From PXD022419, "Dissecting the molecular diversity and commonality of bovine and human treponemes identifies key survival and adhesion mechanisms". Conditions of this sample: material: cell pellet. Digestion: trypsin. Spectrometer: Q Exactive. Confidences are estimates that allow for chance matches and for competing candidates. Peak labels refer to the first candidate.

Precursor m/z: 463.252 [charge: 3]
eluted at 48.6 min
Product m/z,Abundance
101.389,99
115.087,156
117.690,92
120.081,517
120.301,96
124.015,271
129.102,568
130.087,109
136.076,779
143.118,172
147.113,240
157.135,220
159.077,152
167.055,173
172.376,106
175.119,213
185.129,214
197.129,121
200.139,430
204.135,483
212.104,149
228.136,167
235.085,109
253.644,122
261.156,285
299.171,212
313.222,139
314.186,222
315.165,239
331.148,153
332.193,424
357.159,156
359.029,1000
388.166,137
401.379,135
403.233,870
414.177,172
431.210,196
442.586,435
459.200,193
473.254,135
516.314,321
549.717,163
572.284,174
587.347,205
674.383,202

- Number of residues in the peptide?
  15 residues in total.

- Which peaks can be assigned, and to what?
  y1 at 147.113 | y2 at 204.135 | y3 at 332.193 | y4 at 403.233 | y5 at 516.314 | y6 at 587.347 | y7 at 674.383 | b5 at 459.200 | b6 at 572.284 | y1-H2O at 129.102 | y1-NH3 at 130.087 | y3-NH3 at 315.165 | a5 at 431.210 | int(GLG) at 228.136 | int(C[+57.0215]GLG) at 388.166

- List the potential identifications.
  AC[+57.0215]GLGIAASAIAQGK, 99%